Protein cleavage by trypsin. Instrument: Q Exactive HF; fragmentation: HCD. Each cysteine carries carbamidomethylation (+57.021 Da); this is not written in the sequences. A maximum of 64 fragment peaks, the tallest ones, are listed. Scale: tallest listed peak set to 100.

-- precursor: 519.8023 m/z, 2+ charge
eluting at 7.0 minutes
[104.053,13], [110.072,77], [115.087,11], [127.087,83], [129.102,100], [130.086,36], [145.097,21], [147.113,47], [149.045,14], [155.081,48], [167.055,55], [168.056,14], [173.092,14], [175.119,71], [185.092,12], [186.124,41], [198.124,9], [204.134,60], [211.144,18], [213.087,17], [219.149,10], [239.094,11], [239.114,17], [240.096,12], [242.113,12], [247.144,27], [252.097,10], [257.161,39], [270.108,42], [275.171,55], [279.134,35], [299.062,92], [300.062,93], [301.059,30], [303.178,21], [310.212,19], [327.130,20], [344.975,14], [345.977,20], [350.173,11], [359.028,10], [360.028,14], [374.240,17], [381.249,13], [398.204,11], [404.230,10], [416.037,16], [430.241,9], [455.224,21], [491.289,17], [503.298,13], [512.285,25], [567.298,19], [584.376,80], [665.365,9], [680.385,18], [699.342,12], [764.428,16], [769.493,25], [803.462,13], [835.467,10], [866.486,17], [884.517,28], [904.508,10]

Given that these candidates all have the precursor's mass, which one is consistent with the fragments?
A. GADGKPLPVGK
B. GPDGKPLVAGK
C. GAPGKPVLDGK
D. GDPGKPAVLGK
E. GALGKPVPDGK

Answer: B (GPDGKPLVAGK). b and y ion matches: 4 for A, 15 for B, 4 for C, 9 for D and 4 for E.

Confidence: 99%
Ions assigned: {"a2": 127.087, "y1-H2O": 129.102, "y1-NH3": 130.086, "y1": 147.113, "b2": 155.081, "y2-H2O": 186.124, "y2": 204.134, "a3": 242.113, "b3-H2O": 252.097, "y3-H2O": 257.161, "b3": 270.108, "y3": 275.171, "internal-PLV": 310.212, "b4": 327.130, "y4": 374.240, "internal-PLVA": 381.249, "internal-PDGK": 398.204, "b5": 455.224, "y10^2": 491.289, "y6": 584.376, "b7": 665.365, "b8": 764.428, "y8": 769.493, "b9": 835.467, "y9": 884.517}